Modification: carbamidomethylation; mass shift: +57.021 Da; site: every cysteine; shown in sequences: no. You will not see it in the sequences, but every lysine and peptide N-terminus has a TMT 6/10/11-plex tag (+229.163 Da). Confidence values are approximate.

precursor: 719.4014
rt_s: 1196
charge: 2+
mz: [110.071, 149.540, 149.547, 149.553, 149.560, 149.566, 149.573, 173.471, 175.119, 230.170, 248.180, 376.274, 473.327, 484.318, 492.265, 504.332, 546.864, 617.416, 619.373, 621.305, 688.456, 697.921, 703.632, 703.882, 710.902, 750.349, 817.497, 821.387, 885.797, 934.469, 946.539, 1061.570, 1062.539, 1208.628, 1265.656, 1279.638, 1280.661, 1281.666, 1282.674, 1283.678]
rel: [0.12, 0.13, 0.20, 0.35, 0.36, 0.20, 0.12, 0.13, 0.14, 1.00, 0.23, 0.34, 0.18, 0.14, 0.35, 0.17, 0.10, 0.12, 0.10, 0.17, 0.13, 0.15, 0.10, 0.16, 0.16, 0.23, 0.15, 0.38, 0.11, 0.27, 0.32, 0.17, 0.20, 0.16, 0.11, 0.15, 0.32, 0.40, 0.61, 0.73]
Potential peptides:
1. FDEEAIQK (secure)
Monoisotopic mass: 1436.7917 Da
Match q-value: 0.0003
Species: Chaetomium thermophilum
Neutral mass: 1436.788 Da
Peak annotations:
* 376.274 = y1
* 504.332 = y2
* 617.416 = y3
* 688.456 = y4
* 817.497 = y5
* 946.539 = y6
* 1061.570 = y7
* 492.265 = b2
* 621.305 = b3
* 750.349 = b4
* 821.387 = b5
* 934.469 = b6
* 230.170 = cleaved tag

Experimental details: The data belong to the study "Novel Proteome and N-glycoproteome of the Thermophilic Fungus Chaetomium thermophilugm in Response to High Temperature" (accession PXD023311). The analysed material came from Thermochaetoides thermophila. Sample conditions: strain: CGMCC 3.17990; material: mycelium; medium: CCM medium; time: 3 days growth; temperature: 30, 50 and 55 °C mixed in one TMT set; fraction: 6. The digest was prepared with trypsin. Instrument: Q Exactive Plus (fragmentation by HCD).